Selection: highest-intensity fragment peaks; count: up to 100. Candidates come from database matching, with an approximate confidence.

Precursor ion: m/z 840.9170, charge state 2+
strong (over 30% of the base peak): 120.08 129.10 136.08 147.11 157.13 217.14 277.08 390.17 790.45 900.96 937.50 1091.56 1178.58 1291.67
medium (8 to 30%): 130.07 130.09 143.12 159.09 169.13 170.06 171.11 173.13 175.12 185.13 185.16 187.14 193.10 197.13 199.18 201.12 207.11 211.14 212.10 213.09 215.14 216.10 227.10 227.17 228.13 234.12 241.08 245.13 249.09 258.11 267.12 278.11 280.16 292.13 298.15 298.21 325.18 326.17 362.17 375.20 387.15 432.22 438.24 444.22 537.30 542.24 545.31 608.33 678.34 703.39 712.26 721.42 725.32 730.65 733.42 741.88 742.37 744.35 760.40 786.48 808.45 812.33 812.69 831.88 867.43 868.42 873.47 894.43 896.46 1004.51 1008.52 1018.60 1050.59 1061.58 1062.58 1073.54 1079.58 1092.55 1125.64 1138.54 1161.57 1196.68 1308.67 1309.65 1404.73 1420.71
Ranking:
  M[Oxidation]EILSSMLNTLGEAR (0.99)
Error: -1.7 ppm
Share of listed intensity explained: 30%
Protein match: Polyribonucleotide nucleotidyltransferase (pnp, A0ABM5LWP3)
Residues: 532-546
Organism: Bacillus atrophaeus
Observed mass: 1679.819 Da
Stretches of unproven order: M1-E2, N9-T10, E13-A14
Peak labels: 390.17 -> b3, 1178.58 -> y11, 1291.67 -> y12, 277.08 -> b2, 1091.56 -> y10, 326.17 -> b3-CH4SO, 175.12 -> y1, 1004.51 -> y9, 1404.73 -> y13, 873.47 -> y8, 742.37 -> y7-H2O, 1161.57 -> y11-NH3, 760.40 -> y7, 258.11 -> internal GEA, 432.22 -> y4, 213.09 -> b2-CH4SO, 362.17 -> a3, 1073.54 -> y10-H2O, 545.31 -> y5, 249.09 -> a2, 375.20 -> y3
Probably co-isolated: LMQEEIFGPVVGFSK (2+, m/z 840.94): 147.11 -> y1, 245.13 -> b2, 537.30 -> y5, 733.42 -> y7, 744.35 -> b6, 790.45 -> y8, 1050.59 -> y10

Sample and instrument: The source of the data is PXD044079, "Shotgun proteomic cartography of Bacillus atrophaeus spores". Species sampled: Bacillus atrophaeus ATCC 9372. Proteins were digested with trypsin. MS instrument: Q Exactive HF.